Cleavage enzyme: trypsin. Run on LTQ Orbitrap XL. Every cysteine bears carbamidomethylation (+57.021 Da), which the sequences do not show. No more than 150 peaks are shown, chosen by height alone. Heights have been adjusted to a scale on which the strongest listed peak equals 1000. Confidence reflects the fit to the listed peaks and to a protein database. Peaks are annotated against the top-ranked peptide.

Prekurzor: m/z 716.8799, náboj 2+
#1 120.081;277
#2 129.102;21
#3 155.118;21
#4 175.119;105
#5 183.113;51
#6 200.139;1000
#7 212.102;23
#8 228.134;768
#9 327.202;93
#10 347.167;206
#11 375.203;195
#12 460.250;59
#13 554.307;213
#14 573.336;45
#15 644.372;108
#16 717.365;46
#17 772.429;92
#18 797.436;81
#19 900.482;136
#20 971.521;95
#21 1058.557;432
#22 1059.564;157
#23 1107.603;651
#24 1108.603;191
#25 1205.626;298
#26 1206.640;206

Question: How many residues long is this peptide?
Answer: 13 residues in total.

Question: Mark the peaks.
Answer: y1 +R = 175.119; y3 +GD = 347.167; y4 +I = 460.250; y5 +L = 573.336; y6 +A = 644.372; y7 +Q = 772.429; y8 +Q = 900.482; y9 +A = 971.521; y10 +S = 1058.557; y11 +F = 1205.626; b2 +NL = 228.134; b3 +F = 375.203; a2 = 200.139; imm(F) = 120.081; y10 M+1 = 1059.564

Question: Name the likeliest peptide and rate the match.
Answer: NLFSAQQALIGDR (0.99)

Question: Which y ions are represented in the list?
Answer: y1, y3, y4, y5, y6, y7, y8, y9, y10 and y11.

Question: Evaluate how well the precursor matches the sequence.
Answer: Calculated m/z 716.8808 implies an error of -1.2 ppm.

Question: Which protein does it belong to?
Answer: Probable efflux pump outer membrane protein TtgC (ttgC, Q88N32), residues 436 to 448.